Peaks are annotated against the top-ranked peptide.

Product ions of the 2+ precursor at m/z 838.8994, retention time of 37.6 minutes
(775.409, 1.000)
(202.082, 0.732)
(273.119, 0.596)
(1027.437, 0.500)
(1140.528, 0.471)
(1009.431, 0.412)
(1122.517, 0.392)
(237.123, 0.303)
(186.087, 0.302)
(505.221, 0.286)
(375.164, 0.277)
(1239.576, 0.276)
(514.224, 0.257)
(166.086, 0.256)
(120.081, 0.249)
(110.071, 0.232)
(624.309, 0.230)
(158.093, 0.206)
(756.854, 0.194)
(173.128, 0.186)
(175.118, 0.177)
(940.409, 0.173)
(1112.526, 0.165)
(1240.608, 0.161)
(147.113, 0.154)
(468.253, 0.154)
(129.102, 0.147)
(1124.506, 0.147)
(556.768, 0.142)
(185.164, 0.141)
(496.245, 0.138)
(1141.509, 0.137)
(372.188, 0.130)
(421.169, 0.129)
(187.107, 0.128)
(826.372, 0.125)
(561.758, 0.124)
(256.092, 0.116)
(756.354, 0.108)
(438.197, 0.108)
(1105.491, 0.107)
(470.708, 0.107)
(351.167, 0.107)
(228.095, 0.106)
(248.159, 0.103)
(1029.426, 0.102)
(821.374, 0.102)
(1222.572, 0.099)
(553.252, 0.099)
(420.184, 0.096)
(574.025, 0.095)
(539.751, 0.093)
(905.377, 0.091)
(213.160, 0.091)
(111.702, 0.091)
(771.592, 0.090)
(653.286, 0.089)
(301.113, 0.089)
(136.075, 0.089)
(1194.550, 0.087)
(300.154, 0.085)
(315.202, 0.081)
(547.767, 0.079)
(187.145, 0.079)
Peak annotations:
  166.086 y1 +F
  237.123 y2 +A
  351.167 y3 +N
  438.197 y4 +S
  496.245 b5
  624.309 b6 +Q
  826.372 b8 +SD
  940.409 b9 +N
  470.708 b9(2+)
  1027.437 b10 +S
  514.224 b10(2+)
  1140.528 b11 +L
  756.354 b15(2+)
  420.184 y4-H2O
  421.169 y4-NH3
  1009.431 b10-H2O
  505.221 b10-H2O(2+)
  1122.517 b11-H2O
  561.758 b11-H2O(2+)
  1222.572 b12-NH3
  468.253 a5
  1112.526 a11
  158.093 int NA-CO
  185.164 int LV-CO
  186.087 int NA
  187.107 int VS
  202.082 int NS
  213.160 int LV
  273.119 int SNA
  372.188 int VSNA
  110.071 H immonium
  120.081 F immonium
  756.854 b15(2+) 13C
Suggested sequence: STLGHQSDNSLVSNAF [99%]
PTMs: none
Formula: C70H109N21O27
Monoisotopic mass: 1675.7802 Da
Error: +2.4 ppm
Matched intensity: 62%
Bond coverage: 10 of 15
Residues whose order the peaks leave open: S1-H5, S7-D8

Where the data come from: Digestion protease: trypsin. The spectra come from Q Exactive, and fragmentation was by HCD.